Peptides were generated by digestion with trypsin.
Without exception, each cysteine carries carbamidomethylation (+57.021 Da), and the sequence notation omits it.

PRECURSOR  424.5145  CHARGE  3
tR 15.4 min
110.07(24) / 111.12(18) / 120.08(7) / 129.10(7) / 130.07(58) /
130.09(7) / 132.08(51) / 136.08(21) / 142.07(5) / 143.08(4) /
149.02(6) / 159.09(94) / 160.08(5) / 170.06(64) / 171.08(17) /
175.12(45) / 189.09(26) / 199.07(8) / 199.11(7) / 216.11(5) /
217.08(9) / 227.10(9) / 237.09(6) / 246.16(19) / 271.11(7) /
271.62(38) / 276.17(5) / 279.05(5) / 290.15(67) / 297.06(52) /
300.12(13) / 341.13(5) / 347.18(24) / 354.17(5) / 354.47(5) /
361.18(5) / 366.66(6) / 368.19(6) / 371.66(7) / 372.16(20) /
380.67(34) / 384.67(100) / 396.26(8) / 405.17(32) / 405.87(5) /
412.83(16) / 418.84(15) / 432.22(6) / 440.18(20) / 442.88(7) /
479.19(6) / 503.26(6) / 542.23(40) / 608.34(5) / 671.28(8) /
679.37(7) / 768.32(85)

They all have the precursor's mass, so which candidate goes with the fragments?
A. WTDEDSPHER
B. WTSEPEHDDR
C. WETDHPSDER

B, namely WTSEPEHDDR.

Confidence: 99%
What each peak is:
| m/z | ion |
|---|---|
| 110.07 | imm H |
| 159.09 | imm W |
| 171.08 | internal-TS-H2O |
| 175.12 | y1+ |
| 189.09 | internal-TS |
| 199.07 | internal-SE-H2O |
| 199.11 | internal-EP-CO |
| 217.08 | internal-SE |
| 227.10 | internal-EP |
| 271.62 | y4++ |
| 290.15 | y2+ |
| 384.67 | y6++ |
| 405.17 | y3+ |
| 418.84 | precursor-NH3+++ |
| 440.18 | y7-H2O++ |
| 479.19 | internal-PEHD |
| 542.23 | y4+ |
| 671.28 | y5+ |
| 768.32 | y6+ |